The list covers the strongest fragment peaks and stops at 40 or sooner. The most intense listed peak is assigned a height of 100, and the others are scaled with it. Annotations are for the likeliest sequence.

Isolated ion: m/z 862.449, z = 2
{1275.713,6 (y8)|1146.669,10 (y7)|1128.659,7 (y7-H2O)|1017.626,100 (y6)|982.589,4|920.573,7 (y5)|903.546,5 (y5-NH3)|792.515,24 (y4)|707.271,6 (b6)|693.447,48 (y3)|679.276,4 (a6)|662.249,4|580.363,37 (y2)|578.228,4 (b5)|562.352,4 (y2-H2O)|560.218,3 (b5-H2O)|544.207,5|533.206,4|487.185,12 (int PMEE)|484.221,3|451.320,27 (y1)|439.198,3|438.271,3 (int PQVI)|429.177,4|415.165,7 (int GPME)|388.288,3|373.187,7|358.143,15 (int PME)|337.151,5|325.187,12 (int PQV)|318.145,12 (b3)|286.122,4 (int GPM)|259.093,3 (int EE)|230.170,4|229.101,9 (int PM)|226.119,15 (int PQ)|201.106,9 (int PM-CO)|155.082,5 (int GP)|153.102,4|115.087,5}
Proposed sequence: YGPMEEPQVIEK[+304.2071] - confident, 99%
Modifications: a TMTpro tag on K12 | Chemical formula: C71[13C]7H123N15[15N]2O24S | Calculated monoisotopic mass: 1722.8823 Da | Intensity explained: 88% | Protein's organism: Rattus norvegicus | Measured neutral mass: 1722.883 Da | Residues the ladder does not order: Y1-P3

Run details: Sampled organism(s): Rattus norvegicus. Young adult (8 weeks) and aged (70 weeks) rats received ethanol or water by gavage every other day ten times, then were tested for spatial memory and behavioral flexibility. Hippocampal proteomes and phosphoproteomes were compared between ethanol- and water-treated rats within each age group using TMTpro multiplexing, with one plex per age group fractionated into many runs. Experimental condition: material: hippocampus; time: young adult (8 weeks old at start); tmt mix: ethanol gavage and water gavage rats; fraction: 9. Protease used: trypsin. The instrument in this experiment was Q Exactive HF.